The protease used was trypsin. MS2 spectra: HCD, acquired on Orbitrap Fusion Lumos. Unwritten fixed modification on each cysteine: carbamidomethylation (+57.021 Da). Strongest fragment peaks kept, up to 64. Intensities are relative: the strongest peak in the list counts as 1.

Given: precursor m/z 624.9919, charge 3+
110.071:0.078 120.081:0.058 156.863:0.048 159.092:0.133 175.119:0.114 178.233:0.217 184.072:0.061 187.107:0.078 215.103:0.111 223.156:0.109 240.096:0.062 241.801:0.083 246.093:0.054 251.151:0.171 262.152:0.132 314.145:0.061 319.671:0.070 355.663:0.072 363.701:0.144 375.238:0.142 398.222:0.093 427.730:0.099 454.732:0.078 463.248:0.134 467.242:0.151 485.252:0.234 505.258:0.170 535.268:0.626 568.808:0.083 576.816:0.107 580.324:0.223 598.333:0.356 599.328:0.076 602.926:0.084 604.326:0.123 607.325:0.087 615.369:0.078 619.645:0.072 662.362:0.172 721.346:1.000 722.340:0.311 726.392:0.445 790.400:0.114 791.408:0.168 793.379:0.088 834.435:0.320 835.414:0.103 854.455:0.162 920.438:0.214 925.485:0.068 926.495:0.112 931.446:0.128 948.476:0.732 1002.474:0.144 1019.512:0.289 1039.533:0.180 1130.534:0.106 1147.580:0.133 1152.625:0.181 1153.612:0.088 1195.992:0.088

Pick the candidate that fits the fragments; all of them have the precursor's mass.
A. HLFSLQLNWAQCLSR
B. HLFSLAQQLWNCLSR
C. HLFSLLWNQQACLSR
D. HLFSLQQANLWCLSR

D, sequence HLFSLQQANLWCLSR. The b and y ion matches total 12 for A, 11 for B, 8 for C and 22 for D.

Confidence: very strong
Peak annotations: 110.07 = Imm-H | 120.08 = Imm-F | 159.09 = Imm-W | 175.12 = y1 | 223.16 = a2 | 251.15 = b2 | 262.15 = y2 | 314.15 = int(QAN) | 363.70 = b6++ | 375.24 = y3 | 398.22 = b3 | 427.73 = b7++ | 454.73 = b8-NH3++ | 463.25 = b8++ | 467.24 = b4-H2O | 485.25 = b4 | 535.27 = y4 | 576.82 = b10++ | 580.32 = b5-H2O | 598.33 = b5 | 721.35 = y5 | 726.39 = b6 | 834.44 = y6 | 854.46 = b7 | 925.49 = b8 | 931.45 = y7-NH3 | 948.48 = y7 | 1002.47 = y8-NH3 | 1019.51 = y8 | 1039.53 = b9 | 1130.53 = y9-NH3 | 1147.58 = y9 | 1152.63 = b10